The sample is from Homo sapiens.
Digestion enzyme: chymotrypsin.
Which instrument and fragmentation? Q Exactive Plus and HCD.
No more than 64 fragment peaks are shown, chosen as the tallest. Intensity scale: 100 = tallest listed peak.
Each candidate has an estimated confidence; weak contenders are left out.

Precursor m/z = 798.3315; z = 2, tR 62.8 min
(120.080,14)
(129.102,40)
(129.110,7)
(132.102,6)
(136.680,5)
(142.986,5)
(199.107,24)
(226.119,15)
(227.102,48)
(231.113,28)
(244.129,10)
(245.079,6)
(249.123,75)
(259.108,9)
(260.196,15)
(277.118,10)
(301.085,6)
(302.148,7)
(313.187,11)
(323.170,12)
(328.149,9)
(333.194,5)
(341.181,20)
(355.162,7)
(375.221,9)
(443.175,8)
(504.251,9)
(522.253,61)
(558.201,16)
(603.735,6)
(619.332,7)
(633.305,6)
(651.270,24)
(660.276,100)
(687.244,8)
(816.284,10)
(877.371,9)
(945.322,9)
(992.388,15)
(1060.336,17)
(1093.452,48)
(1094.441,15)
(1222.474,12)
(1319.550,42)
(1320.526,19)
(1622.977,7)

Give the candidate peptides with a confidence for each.
EFPETDDEEEN(deam)KL (0.99)

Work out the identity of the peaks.
120.080 Imm-F, 132.102 y1, 199.107 int PE-28, 227.102 int PE, 244.129 int N(deam)K, 249.123 a2, 259.108 b2-18, 260.196 y2, 277.118 b2, 328.149 int PET, 375.221 y3, 443.175 int PETD, 558.201 int PETDD, 633.305 y5, 651.270 y11-18^2+, 660.276 y11^2+, 687.244 int PETDDE, 877.371 y7, 992.388 y8, 1093.452 y9, 1222.474 y10, 1319.550 y11

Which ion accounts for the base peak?
At m/z 660.276: y11^2+, corresponding to the last 11 residues (PETDDEEENKL), charge 2+.

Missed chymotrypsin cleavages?
None were missed.

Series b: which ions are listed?
b2.

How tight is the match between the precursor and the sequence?
Theory gives m/z 798.3334; the error is then -2.4 ppm.